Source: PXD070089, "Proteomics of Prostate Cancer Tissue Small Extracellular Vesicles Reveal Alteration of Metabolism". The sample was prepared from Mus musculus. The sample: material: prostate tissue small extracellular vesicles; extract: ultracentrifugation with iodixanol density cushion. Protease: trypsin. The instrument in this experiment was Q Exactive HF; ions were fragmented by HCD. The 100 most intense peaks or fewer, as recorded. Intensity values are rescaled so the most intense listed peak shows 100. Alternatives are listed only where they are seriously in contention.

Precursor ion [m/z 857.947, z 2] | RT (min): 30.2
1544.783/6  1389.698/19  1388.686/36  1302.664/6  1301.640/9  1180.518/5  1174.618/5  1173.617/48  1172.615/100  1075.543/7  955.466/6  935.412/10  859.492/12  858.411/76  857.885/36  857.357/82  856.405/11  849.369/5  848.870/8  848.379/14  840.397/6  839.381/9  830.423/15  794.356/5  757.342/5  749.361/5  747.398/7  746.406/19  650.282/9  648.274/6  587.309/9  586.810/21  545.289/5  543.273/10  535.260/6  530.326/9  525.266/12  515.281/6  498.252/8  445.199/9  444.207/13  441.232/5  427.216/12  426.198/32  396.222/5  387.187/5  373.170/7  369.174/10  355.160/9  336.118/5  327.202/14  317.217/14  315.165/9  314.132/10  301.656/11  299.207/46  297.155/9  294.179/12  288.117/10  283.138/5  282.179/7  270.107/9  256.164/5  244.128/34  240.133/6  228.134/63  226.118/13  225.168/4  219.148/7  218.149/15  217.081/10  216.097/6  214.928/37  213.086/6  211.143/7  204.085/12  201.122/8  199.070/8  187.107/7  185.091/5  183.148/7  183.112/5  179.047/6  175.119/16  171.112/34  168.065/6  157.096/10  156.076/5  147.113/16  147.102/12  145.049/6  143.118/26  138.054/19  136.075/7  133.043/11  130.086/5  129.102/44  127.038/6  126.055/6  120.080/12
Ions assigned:
- 147.113: y1
- 218.149: y2
- 317.217: y3
- 530.326: y5
- 746.406: y7
- 1172.615: y11
- 586.810: y11^2
- 1301.640: y12
- 1388.686: y13
- 1544.783: y15
- 171.112: b2
- 228.134: b3
- 327.202: b4
- 543.273: b6
- 129.102: y1-H2O
- 130.086: y1-NH3
- 201.122: y2-NH3
- 299.207: y3-H2O
- 396.222: b5-H2O
- 525.266: b6-H2O
- 143.118: a2
- 515.281: a6
- 226.118: internal GVS-H2O
- 244.128: internal GVS
- 256.164: internal VGV
- 314.132: internal SEP
- 373.170: internal GVSE
- 427.216: internal PSEI
- 444.207: internal ISEN
- 587.309: y11^2+i
- 1173.617: y11+i
- 1174.618: y11+2i
- 1389.698: y13+i
Best candidate: AVGVSEPSEISENVVAK (secure, 99%)
Mods: none
Elemental formula: C73H123N19O28
Cleavages seen: 10 of 16
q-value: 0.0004
Source protein: Titin (Ttn, A2ASS6)
Location: 16154-16170
Cleavage: one end was not made by the enzyme
Stretches of unproven order: A1-V2, P7-I10, S11-E12, N13-V14